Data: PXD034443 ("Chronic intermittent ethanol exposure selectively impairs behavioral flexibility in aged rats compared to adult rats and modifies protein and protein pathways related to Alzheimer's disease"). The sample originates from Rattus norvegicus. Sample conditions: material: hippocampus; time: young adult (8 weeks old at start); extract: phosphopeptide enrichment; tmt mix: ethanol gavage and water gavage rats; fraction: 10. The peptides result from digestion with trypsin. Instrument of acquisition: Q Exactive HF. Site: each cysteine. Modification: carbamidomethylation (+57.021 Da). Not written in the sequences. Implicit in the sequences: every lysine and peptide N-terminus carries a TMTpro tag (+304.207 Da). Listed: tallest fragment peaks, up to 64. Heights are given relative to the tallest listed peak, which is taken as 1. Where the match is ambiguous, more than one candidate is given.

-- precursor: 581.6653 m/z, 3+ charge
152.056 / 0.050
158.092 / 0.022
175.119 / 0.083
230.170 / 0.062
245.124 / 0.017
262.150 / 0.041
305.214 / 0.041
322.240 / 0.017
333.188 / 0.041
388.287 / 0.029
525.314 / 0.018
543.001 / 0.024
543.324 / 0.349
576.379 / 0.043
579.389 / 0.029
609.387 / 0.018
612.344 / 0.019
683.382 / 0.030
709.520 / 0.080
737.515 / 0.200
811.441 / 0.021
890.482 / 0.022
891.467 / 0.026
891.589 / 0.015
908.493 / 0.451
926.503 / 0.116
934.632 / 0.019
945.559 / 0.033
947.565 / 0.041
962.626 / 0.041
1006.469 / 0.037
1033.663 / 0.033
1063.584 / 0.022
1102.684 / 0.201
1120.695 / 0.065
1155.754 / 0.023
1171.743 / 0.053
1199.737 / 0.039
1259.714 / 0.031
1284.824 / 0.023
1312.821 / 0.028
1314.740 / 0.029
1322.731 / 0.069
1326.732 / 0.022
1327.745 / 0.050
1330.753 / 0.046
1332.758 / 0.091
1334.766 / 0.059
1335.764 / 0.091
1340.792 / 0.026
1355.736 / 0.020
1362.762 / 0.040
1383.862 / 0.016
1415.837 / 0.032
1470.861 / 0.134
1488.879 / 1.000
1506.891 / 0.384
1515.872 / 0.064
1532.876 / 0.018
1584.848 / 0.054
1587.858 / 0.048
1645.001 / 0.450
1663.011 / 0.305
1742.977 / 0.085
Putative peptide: KPGAAS[+79.9663]PLASR
Certainty: 99%
Lower-ranked matches: n/a
Chemical formula: C61[13C]14H130N17[15N]4O23P
Precursor mass error: +0.2 ppm
Explained intensity: 34%
Cleavages seen: 8 of 10
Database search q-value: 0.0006
Protein match: Protocadherin gamma-C3 (Pcdhgc3, I6LBX8)
Location: 775-785
Taxon: Rattus norvegicus
Measured neutral mass: 1741.974 Da
Residues the ladder does not order: P2-G3, P7-L8
Matched peaks: 158.09 [y1-NH3], 175.12 [y1], 245.12 [y2-NH3], 262.15 [y2], 305.21 [cleaved tag], 333.19 [y3], 525.31 [y5-H2O], 543.32 [y5], 612.34 [y6-H3PO4], 683.38 [y7-H3PO4], 709.52 [a1], 737.52 [b1], 811.44 [y9-H3PO4], 891.59 [b3], 908.49 [y10-H3PO4], 934.63 [a4], 962.63 [b4], 1006.47 [y10], 1033.66 [b5], 1102.68 [b6-H3PO4], 1199.74 [b7-H3PO4], 1312.82 [b8-H3PO4], 1383.86 [b9-H3PO4], 1742.98 [precursor]